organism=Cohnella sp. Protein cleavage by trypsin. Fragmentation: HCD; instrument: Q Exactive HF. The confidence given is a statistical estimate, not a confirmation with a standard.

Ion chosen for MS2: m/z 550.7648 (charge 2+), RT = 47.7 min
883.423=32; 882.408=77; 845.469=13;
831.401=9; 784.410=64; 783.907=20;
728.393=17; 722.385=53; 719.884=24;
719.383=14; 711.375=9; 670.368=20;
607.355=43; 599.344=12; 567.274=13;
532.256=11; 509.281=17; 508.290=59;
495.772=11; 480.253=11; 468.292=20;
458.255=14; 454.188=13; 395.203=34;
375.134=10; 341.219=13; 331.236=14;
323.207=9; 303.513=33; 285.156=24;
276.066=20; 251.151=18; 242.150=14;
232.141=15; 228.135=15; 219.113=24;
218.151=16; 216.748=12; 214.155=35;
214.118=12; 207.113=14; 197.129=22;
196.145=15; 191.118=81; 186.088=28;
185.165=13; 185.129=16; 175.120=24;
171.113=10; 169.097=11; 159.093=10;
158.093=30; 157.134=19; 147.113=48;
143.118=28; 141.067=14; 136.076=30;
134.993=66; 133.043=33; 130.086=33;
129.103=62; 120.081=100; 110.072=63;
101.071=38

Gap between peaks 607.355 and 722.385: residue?
Observed 115.030, residue mass 115.027, matched to aspartate (D).

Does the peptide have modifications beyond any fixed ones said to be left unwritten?
Yes. Modification list: carbamidomethylation on C3.

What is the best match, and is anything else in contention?
1. AFC(+57.02)DVLYGR	99%

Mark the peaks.
120.081 immonium F, 133.043 immonium C(cam), 136.076 immonium Y, 158.093 y1-NH3, 175.120 y1, 191.118 a2, 219.113 b2, 232.141 y2, 375.134 int(C(+57.02)DV), 395.203 y3, 508.290 y4, 607.355 y5, 722.385 y6, 882.408 y7

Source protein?
Type 1 glutamine amidotransferase domain-containing protein (KB449_15960, A0ABT6TI13, Cohnella hashimotonis), residues 167 to 175.

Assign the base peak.
The peak at m/z 120.081 is immonium F: the immonium ion of phenylalanine.

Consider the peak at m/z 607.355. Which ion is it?
m/z 607.355 is labelled y5, which refers to the last 5 residues (VLYGR), charge 1+.

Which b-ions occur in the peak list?
b2.